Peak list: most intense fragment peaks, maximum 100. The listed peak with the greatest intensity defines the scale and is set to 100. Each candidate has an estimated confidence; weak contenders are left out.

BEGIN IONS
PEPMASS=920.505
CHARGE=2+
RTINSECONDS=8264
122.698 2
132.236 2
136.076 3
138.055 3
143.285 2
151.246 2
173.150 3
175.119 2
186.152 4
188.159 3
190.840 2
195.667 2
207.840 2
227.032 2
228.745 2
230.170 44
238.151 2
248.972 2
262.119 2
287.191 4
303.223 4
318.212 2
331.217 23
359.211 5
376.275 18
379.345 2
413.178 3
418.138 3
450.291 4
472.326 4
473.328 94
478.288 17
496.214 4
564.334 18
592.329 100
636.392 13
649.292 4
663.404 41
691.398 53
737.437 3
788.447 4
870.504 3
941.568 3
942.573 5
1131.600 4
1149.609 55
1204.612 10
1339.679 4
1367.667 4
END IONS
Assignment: (tmt)-TFNVPGSGNTYPK(tmt)
Assignment confidence: very high
PTMs: a TMT 6/10/11-plex tag on the N-terminus and a TMT 6/10/11-plex tag on K13
Intensity explained: 88%
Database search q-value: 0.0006
From protein: PAT complex subunit CCDC47 (CCDC47, Q96A33)
Species: Homo sapiens
Measured neutral mass: 1838.995 Da
Cleavage: one end was not made by the enzyme
Identified fragments: imm(Y) (136.076), intact tag (230.170), int. FN (262.119), a1 (303.223), b1 (331.217), y1 (376.275), int. PGSGN (413.178), a2 (450.291), y2 (473.328), b2 (478.288), a3 (564.334), b3 (592.329), y3 (636.392), a4 (663.404), b4 (691.398), y4 (737.437), b5 (788.447), y9-H2O (1131.600), y9 (1149.609), b10 (1204.612), a11 (1339.679), b11 (1367.667)

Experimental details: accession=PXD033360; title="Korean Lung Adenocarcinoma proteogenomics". The analysed material came from Homo sapiens. Sample conditions: material: lung tissue; clinical group: never-smoker lung adenocarcinoma without EGFR or ALK alteration; extract: tryptic peptides, high-pH reversed-phase fraction, global proteome; fraction: 15. Digestion was done with trypsin. MS instrument: Q Exactive | fragmentation: HCD.